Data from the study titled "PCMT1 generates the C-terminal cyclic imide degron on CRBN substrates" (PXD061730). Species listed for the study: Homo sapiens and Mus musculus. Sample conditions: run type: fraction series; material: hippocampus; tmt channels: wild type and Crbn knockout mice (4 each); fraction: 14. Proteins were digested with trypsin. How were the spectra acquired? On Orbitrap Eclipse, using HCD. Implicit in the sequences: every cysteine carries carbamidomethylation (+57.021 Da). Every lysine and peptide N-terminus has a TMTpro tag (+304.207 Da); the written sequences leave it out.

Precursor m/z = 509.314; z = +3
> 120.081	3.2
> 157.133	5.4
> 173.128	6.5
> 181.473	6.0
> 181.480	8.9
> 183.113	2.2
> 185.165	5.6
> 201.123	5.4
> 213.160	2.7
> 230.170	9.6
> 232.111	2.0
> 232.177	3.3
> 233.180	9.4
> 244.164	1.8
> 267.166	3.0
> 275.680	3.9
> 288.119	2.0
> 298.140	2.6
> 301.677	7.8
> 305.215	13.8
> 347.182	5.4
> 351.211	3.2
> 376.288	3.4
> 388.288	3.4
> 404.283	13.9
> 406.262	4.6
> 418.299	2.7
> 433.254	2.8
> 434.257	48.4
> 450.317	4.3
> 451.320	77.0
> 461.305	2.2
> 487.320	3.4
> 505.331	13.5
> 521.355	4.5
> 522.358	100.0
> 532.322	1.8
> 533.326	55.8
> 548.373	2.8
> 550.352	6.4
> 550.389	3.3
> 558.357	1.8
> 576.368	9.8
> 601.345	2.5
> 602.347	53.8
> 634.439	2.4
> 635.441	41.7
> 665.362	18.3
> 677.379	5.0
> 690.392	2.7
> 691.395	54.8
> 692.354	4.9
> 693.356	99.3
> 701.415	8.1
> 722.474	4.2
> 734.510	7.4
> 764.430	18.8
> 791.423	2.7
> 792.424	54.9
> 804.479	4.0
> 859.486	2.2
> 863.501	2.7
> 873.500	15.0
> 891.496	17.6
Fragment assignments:
- 185.165: internal VL-CO
- 213.160: internal VL
- 305.215: whole tag
- 406.262: a1+
- 434.257: b1+
- 451.320: y1+
- 505.331: a2+
- 522.358: y2+
- 533.326: b2+
- 635.441: y3+
- 665.362: a3+
- 693.356: b3+
- 734.510: y4+
- 764.430: a4+
- 792.424: b4+
- 863.501: a5+
- 891.496: b5+
Candidate sequences:
* EVCVVLAK	near certain
Calculated mass: 1524.9195 Da
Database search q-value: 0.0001
From protein: Charged multivesicular body protein 3 (Chmp3, Q9CQ10)
Likely also present: VTADISLAK [z=3] - b3+ 576.368, b4+ 691.395, y4+ 722.474, b5+ 804.479